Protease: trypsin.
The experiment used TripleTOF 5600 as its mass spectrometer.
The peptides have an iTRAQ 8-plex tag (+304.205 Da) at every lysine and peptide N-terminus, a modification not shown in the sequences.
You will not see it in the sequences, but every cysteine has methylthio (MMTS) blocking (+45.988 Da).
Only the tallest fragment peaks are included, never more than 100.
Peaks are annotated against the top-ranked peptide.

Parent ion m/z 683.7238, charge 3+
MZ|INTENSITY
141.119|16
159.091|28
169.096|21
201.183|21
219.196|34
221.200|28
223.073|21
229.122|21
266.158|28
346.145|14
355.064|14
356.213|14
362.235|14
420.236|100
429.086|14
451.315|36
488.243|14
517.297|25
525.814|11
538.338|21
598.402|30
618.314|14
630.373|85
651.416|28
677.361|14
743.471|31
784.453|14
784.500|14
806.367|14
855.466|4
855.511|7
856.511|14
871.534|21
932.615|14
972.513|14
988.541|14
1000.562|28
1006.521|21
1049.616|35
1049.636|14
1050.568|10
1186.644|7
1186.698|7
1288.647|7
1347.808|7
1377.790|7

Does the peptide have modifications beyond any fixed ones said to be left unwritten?
The answer is no.

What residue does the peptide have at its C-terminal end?
K (lysine).

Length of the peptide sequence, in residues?
12 residues in total.

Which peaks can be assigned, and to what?
451.315 y1
784.453 y3
855.511 y4
1049.616 y6
420.236 b1
517.297 b2
630.373 b3
743.471 b4
871.534 b5
1000.562 b6
159.091 W immonium

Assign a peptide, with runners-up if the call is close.
DPLLQEPPAWFK
Chance of being right: 99%